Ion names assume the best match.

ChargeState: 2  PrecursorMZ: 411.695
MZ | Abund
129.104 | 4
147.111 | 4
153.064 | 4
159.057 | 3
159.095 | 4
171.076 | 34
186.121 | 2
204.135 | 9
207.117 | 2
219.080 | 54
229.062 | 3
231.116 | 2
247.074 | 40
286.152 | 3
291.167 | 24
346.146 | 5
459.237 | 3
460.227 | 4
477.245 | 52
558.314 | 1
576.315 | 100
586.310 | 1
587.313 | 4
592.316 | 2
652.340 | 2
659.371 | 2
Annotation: 147.111: y1 | 204.135: y2 | 291.167: y3 | 477.245: y4 | 576.315: y5 | 247.074: b2 | 346.146: b3 | 129.104: y1-H2O | 459.237: y4-H2O | 460.227: y4-NH3 | 558.314: y5-H2O | 229.062: b2-H2O | 219.080: a2 | 231.116: internal MV
Best match: DMVWSGK, probability 99%
Chemical formula: C36H55N9O11S
Cleavages seen: 5 of 6
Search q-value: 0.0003
Protein's organism: Cicer arietinum
Observed mass: 821.375 Da

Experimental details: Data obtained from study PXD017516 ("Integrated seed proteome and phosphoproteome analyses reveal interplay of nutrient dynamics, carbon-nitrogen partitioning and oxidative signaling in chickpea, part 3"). Source organism: Cicer arietinum. Digest: trypsin. Data acquired on TripleTOF 6600.